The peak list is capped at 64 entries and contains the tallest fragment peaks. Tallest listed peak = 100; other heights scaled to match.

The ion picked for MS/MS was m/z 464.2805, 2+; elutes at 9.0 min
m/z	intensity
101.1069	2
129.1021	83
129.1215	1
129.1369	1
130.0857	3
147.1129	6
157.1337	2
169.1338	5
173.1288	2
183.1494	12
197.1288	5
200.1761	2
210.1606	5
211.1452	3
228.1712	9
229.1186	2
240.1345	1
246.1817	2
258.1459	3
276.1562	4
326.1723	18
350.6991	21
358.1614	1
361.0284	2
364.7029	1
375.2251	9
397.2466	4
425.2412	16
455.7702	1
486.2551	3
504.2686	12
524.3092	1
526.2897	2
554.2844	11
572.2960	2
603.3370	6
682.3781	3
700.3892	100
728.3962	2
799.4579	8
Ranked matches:
1) KVPVEVEK	99%
PTMs: none
Elemental formula: C42H74N10O13
Monoisotopic mass: 926.5437 Da
Backbone bonds with an ion: 7 of 7
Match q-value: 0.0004
Observed mass: 926.546 Da
Order not shown by the fragments: none
Interpreted peaks:
* 147.1129 = y1+
* 276.1562 = y2+
* 375.2251 = y3+
* 504.2686 = y4+
* 603.3370 = y5+
* 700.3892 = y6+
* 350.6991 = y6++
* 799.4579 = y7+
* 228.1712 = b2+
* 129.1021 = y1-H2O+
* 130.0857 = y1-NH3+
* 258.1459 = y2-H2O+
* 486.2551 = y4-H2O+
* 682.3781 = y6-H2O+
* 210.1606 = b2-H2O+
* 211.1452 = b2-NH3+
* 101.1069 = a1+
* 200.1761 = a2+
* 455.7702 = parent-NH3++
* 169.1338 = int(VP-CO)
* 197.1288 = int(VP)
* 229.1186 = int(VE)
* 326.1723 = int(PVE)
* 358.1614 = int(EVE)
* 425.2412 = int(VPVE)
* 554.2844 = int(PVEVE)

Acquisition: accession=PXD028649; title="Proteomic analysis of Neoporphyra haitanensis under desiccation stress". The sample was sourced from Pyropia haitanensis. Freeze-dried thalli lysed in SDT buffer, acetone-precipitated, trypsin-digested, desalted; peptides fractionated and analysed by nano-LC (Easy-nLC 1200, PepMap C18) MS/MS on an Orbitrap Fusion Lumos; label-free quantification. Proteins were subjected to digestion with trypsin. MS instrument: Orbitrap Fusion Lumos | fragmentation: HCD.